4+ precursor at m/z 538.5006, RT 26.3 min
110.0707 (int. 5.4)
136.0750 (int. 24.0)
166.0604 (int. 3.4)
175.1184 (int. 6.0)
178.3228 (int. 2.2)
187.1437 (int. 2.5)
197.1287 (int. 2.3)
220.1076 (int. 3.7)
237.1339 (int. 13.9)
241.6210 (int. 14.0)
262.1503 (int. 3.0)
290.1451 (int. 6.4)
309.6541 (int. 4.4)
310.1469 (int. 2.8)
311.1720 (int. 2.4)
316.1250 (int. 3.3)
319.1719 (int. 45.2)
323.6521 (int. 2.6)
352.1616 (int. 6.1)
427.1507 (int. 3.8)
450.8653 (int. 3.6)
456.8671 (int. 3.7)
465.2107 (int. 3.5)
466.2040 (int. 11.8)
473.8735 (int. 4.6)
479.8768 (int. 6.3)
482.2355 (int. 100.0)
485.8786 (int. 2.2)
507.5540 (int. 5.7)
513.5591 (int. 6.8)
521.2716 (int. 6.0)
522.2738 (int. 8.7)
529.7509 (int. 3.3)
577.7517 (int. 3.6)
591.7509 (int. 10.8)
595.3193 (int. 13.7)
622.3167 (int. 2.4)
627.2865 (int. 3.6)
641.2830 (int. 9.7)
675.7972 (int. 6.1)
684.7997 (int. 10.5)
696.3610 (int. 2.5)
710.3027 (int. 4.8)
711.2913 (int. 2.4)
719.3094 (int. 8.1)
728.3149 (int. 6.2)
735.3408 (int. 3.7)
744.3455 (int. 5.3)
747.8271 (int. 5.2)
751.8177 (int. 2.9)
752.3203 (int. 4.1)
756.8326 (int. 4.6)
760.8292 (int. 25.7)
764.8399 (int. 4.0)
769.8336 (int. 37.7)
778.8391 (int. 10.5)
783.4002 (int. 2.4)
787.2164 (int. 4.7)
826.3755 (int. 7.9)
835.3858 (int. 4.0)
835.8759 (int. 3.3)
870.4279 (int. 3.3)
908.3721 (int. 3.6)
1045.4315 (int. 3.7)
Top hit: VHDNPTEDHHVSSTIYGSR (very high)
PTMs: none
Calculated mass: 2149.9777 Da
Precursor mass error: -2.0 ppm
Measured neutral mass: 2149.973 Da
Order not shown by the fragments: V1-H2, P5-T6, E7-D8
Ions assigned: y1 at 175.1184; y2 at 262.1503; y3 at 319.1719; y4 at 482.2355; y4++ at 241.6210; y5 at 595.3193; y6 at 696.3610; y7 at 783.4002; y8 at 870.4279; y11++ at 622.3167; y13++ at 744.3455; b2 at 237.1339; b3 at 352.1616; b4 at 466.2040; b8 at 908.3721; b9 at 1045.4315; b10++ at 591.7509; b11++ at 641.2830; b12++ at 684.7997; b12+++ at 456.8671; b13++ at 728.3149; b13+++ at 485.8786; b14++ at 778.8391; b15++ at 835.3858; y4-NH3 at 465.2107; y13-H2O++ at 735.3408; b6-H2O++ at 323.6521; b12-H2O++ at 675.7972; b13-H2O++ at 719.3094; b14-H2O++ at 769.8336; b15-H2O++ at 826.3755; imm H at 110.0707; imm Y at 136.0750

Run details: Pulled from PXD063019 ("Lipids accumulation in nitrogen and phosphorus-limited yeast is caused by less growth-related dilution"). The study's record names Yarrowia lipolytica and Rhodotorula toruloides. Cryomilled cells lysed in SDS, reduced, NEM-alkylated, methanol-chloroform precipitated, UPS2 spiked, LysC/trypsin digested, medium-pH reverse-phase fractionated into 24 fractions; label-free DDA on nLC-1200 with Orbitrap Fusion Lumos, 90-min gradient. Experimental condition: strain: IFO0880; material: cells; method: label-free data-dependent acquisition, Orbitrap Fusion Lumos. The peptides result from digestion with trypsin. Fragmentation: HCD.